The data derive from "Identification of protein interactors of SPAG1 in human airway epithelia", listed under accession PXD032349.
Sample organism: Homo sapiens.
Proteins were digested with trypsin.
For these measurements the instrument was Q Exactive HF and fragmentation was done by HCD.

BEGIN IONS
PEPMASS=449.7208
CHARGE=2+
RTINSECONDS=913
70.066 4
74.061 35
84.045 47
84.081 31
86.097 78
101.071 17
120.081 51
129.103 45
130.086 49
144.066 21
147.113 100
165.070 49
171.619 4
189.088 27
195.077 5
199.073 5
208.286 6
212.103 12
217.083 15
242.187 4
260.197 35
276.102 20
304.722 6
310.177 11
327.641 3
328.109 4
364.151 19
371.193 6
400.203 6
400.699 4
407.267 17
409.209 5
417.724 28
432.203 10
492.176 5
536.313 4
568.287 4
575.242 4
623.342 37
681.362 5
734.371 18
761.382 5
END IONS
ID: M[Oxidation]QSEFIK, probability 99%
PTMs: oxidation on M1
Elemental formula: C39H63N9O13S
Theoretical neutral mass: 897.4266 Da
Error: +0.5 ppm
Backbone bonds with an ion: 5 of 6
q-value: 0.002
Protein match: Protein kintoun (DNAAF2, Q9NVR5)
Protein positions: 750-756
Protein's organism: Homo sapiens
Fragment assignments:
- imm(E-H2O), 84.05
- imm(K-NH3), 84.08
- imm(L/I), 86.10
- imm(Q), 101.07
- imm(F), 120.08
- y(1)-H2O, 129.10
- y(1)-NH3, 130.09
- y(1), 147.11
- SE-CO internal, 189.09
- SE-H2O internal, 199.07
- b(2)-CH4SO, 212.10
- SE internal, 217.08
- y(2)-H2O, 242.19
- y(2), 260.20
- b(2), 276.10
- SEF internal, 364.15
- y(3), 407.27
- p-CH4SO++, 417.72
- b(4), 492.18
- y(4), 536.31
- y(5), 623.34
- y(6)-NH3, 734.37